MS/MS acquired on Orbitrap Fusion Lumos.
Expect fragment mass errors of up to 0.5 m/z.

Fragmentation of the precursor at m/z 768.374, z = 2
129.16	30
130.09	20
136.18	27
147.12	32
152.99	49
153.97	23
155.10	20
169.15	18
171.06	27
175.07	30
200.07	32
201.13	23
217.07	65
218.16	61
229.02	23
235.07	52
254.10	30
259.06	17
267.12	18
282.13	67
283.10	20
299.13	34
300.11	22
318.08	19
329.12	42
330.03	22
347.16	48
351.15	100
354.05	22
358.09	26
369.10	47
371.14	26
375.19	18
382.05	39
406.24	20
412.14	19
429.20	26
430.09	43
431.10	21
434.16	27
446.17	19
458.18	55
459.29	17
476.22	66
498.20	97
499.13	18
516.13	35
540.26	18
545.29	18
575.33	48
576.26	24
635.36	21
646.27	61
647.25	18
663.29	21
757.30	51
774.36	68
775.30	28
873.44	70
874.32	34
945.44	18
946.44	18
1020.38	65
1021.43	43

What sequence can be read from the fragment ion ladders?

From precursor m/z 768.374 and charge 2+, the neutral mass comes to 1534.733 Da.

y series, C-terminal residue first, counted from water plus a proton (19.018):
y1 147.12: +128.10 = K/Q
y2 218.16: +71.04 = A
y3 347.16: +129.00 = E
y4 476.22: +129.06 = E
y5 575.33: +99.11 = V
y6 646.27: +70.94 = A
y7 774.36: +128.09 = K/Q
y8 873.44: +99.08 = V
y9 1020.38: +146.94 = F
Spacing between the final y ion and MH+: 515.36 = a gap that this step does not resolve

b series, read from the N-terminus, beginning at a proton (1.007):
b? 282.13: +281.12 = a gap that this step does not resolve
b? 369.10: +86.97 = S
b? 516.13: +147.03 = a mass that would fit F, or M(+15.99)
b? 663.29: +147.16 = F

Putting the steps together: <281.12>S<147.03>FV(K/Q)AVEEA(K/Q). This is not a full sequence.

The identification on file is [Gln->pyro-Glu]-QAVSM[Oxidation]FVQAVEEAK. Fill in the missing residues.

- [Gln->pyro-Glu]-QAV: calculated 281.138, observed 281.12
- M[Oxidation]: calculated 147.035, observed 147.03
Calculated mass 1534.734 Da; observed 1534.733 Da.

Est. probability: 99%
Fragment matches: y1 (147.12) | y2 (218.16) | y3 (347.16) | y4 (476.22) | y5 (575.33) | y6 (646.27) | y7 (774.36) | y8 (873.44) | y9 (1020.38) | b3 (282.13) | b4 (369.10) | b5 (516.13) | b6 (663.29) | y1-H2O (129.16) | y2-H2O (200.07) | b4-H2O (351.15) | b5-H2O (498.20) | a3 (254.10) | y5 isotope (576.26) | y6 isotope (647.25) | y7 isotope (775.30) | y8 isotope (874.32) | y9 isotope (1021.43)